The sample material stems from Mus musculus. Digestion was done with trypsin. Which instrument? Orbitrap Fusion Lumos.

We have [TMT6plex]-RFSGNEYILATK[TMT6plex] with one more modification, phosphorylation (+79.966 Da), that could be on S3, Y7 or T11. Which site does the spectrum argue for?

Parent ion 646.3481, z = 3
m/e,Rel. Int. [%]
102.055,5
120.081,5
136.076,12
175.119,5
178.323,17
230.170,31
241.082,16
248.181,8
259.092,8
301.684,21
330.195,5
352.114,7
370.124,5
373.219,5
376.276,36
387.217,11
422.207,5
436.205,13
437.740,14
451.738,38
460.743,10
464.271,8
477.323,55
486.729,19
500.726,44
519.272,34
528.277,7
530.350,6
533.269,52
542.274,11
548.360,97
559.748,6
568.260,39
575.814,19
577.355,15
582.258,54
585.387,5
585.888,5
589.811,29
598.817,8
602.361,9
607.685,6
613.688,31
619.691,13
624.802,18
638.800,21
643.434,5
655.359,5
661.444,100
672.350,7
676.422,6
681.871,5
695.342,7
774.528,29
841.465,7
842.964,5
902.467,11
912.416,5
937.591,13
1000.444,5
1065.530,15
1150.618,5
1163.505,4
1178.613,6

The site that agrees with b5++ at 436.205, b6++ at 500.726 and y6 at 937.591 is S3 and not Y7. For y2 at 477.323, y3 at 548.360 and y4 at 661.444, S3 gives a match and placement on T11 gives none. The site is S3, and the peptide is written [TMT6plex]-RFS[Phospho]GNEYILATK[TMT6plex].

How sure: 0.99
Peak identities: 376.276 -> y1, 477.323 -> y2, 548.360 -> y3, 661.444 -> y4, 774.528 -> y5, 937.591 -> y6, 436.205 -> b5++, 1000.444 -> b6, 500.726 -> b6++, 1163.505 -> b7, 582.258 -> b7++, 638.800 -> b8++, 695.342 -> b9++, 530.350 -> y3-H2O, 643.434 -> y4-H2O, 602.361 -> b3-H3PO4, 301.684 -> b3-H3PO4++, 330.195 -> b4-H3PO4++, 387.217 -> b5-H3PO4++, 902.467 -> b6-H3PO4, 451.738 -> b6-H3PO4++, 1065.530 -> b7-H3PO4, 533.269 -> b7-H3PO4++, 1178.613 -> b8-H3PO4, 589.811 -> b8-H3PO4++, 681.871 -> b10-H3PO4++, 613.688 -> p-H3PO4+++, 102.055 -> Imm-E, 120.081 -> Imm-F, 136.076 -> Imm-Y, 230.170 -> cleaved tag